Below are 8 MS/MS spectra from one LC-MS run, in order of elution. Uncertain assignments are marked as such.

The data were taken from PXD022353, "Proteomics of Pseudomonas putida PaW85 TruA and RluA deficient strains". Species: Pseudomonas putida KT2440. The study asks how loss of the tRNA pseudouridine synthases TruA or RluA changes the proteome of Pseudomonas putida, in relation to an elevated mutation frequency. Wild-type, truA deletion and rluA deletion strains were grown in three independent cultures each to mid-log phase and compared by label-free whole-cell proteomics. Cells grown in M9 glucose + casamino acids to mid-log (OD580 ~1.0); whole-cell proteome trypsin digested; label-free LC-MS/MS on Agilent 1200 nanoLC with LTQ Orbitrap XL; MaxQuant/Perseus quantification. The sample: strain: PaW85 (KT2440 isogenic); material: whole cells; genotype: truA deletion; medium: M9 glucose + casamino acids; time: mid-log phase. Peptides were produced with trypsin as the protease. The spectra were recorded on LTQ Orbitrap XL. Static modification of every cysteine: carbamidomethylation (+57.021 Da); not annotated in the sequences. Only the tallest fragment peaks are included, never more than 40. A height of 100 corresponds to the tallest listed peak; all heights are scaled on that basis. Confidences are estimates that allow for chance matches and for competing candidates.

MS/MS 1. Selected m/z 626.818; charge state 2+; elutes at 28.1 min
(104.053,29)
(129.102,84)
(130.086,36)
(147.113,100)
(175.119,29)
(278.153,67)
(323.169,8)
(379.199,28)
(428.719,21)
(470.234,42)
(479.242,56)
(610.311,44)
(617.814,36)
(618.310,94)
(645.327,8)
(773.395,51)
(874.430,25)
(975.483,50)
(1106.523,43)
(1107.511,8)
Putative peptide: RGTSTAAQTTMK (strong)
Modifications: none | Molecular formula: C49H89N17O19S | Calculated monoisotopic mass: 1251.6241 Da | Share of listed intensity explained: 86% | Source protein: Transcriptional activator protein (copR-II, Q88C00) | Order taken from the database: R1-A7
Fragment matches:
  147.113 y1+
  618.310 prec-NH3++
  129.102 y1-H2O+
  278.153 y2+
  479.242 b10-H2O++
  773.395 b8+
  975.483 b10+
  1106.523 b11+
  130.086 y1-NH3+
  617.814 prec-H2O++
  104.053 M immonium
  379.199 y3+
  874.430 b9+
  428.719 b9-H2O++
  323.169 b7++
  645.327 b7+

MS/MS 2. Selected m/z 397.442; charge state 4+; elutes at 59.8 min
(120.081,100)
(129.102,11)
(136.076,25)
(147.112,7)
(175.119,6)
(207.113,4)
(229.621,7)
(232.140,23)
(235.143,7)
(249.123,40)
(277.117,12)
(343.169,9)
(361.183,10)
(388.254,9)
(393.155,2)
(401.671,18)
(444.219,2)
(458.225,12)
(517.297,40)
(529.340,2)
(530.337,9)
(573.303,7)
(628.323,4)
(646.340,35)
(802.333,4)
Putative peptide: KYEDHEIVDPEGR (strong)
Modifications: none | Molecular formula: C68H103N19O25 | Calculated monoisotopic mass: 1585.7372 Da | Share of listed intensity explained: 26% | Source protein: Uncharacterized protein (PP_5516, A0A140FW71) | Order taken from the database: K1-E6, I7-D9
Fragment matches:
  136.076 Y immonium
  232.140 y2+
  401.671 b6++
  361.183 y3+
  343.169 y3-H2O+
  229.621 y4++
  175.119 y1+
  802.333 b6+
  393.155 b6-NH3++

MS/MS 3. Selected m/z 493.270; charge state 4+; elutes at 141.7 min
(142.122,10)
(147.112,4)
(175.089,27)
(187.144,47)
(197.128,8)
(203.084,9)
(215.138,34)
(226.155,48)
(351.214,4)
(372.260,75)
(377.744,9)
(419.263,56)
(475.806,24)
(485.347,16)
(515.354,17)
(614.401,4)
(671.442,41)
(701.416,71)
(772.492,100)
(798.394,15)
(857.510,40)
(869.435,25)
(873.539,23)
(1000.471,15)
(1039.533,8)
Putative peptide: MAIMHPYGVIGVSELPKK (strong)
Modifications: none | Molecular formula: C90H148N22O23S2 | Calculated monoisotopic mass: 1969.0529 Da | Share of listed intensity explained: 36% | Source protein: Transcriptional regulator FleQ (fleQ, Q88ET0) | Order taken from the database: M1-A2, I3-V9, G11-V12, S13-E14, P16-K17
Fragment matches:
  372.260 y3+
  701.416 y6+
  857.510 y8+
  175.089 a2+
  485.347 y4+
  1000.471 b9+
  203.084 b2+
  147.112 y1+
  351.214 y6++

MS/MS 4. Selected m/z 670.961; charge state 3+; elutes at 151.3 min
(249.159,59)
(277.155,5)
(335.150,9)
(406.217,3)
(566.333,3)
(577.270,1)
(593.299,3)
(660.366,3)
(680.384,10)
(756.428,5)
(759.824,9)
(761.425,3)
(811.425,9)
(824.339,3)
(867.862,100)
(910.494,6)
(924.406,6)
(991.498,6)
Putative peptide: YISESFRDCFELECR (strong)
Modifications: only the fixed ones | Molecular formula: C86H127N23O29S2 | Calculated monoisotopic mass: 2009.8611 Da | Share of listed intensity explained: 79% | Source protein: Phosphoenolpyruvate synthase (ppsA, Q88L53) | Order taken from the database: S5-E11, L12-E13, C14-R15
Fragment matches:
  867.862 y13++
  249.159 a2+
  335.150 y2+
  759.824 y11++
  924.406 y14++
  277.155 b2+
  824.339 y12++
  577.270 y4+

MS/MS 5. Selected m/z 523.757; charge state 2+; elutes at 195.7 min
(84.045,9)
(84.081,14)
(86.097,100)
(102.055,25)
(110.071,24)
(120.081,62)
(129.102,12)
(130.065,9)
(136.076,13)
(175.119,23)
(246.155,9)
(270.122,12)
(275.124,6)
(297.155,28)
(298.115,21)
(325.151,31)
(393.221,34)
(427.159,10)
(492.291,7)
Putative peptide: [Gln->pyro-Glu]-QWEQVFAR (very strong)
Modifications: cyclisation to pyroglutamate on the N-terminus | Molecular formula: C49H67N13O13 | Calculated monoisotopic mass: 1045.4981 Da | Share of listed intensity explained: 47% | Source protein: D-2-hydroxyglutarate dehydrogenase (ydiJ, Q88EH0) | Order taken from the database: Q1-W2
Fragment matches:
  120.081 F immonium
  393.221 y3+
  102.055 E immonium
  175.119 y1+
  298.115 b2+
  270.122 a2+
  427.159 b3+
  84.045 a1+
  246.155 y2+
  492.291 y4+

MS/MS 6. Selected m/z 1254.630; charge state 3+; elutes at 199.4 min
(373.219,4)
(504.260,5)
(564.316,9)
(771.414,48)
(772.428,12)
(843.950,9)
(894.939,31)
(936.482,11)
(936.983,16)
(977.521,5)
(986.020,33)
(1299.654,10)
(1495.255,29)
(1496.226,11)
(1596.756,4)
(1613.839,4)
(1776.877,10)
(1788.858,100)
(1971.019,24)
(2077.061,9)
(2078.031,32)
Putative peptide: LAHELLADLHKETVDWVPNYDGTEMIPAVMPTR (weak)
Fragment matches:
  771.414 y7+
  986.020 b17++
  1971.019 b17+
  936.983 b16++ iso1
  936.482 b16++
  1496.226 b26++
  564.316 b5+
  504.260 y4+
  373.219 y3+

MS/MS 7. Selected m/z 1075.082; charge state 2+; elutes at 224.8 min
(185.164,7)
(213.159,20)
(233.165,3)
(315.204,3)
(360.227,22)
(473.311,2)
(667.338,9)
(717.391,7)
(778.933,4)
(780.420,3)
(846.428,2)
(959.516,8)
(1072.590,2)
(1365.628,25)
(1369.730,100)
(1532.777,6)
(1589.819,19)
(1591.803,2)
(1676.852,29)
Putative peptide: VIFISGYPAEILESGSPITR (very strong)
Modifications: none | Molecular formula: C99H157N23O30 | Calculated monoisotopic mass: 2148.1467 Da | Share of listed intensity explained: 83% | Source protein: Chemotaxis protein CheY (PP_3757, Q88GG7) | Order taken from the database: V1-I2, P8-E10, S14-R20
Fragment matches:
  1369.730 y13+
  1676.852 y16+
  360.227 b3+
  213.159 b2+
  1589.819 y15+
  959.516 y9+
  717.391 y7+
  185.164 a2+
  1532.777 y14+
  780.420 b7+
  1072.590 y10+
  846.428 y8+
  473.311 b4+

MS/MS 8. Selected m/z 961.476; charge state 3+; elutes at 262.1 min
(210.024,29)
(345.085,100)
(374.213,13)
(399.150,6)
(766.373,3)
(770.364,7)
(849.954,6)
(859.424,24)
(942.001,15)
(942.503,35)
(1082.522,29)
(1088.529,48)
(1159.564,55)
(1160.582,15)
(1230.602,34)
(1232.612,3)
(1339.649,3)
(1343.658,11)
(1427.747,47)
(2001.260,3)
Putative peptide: GSHFYLTLYWAEALAAQTDDAALQAR (strong)
Modifications: none | Molecular formula: C131H192N34O40 | Calculated monoisotopic mass: 2881.4035 Da | Share of listed intensity explained: 44% | Source protein: Isocitrate dehydrogenase [NADP] (idh, Q88FS1) | Order taken from the database: G1-Y9, W10-A11, E12-A13, Q17-T18, D19-L23, Q24-R26
Fragment matches:
  1159.564 y11+
  1088.529 y10+
  1230.602 y12+
  1082.522 b9+
  859.424 y8+
  374.213 y3+
  770.364 b13++
  1339.649 b11+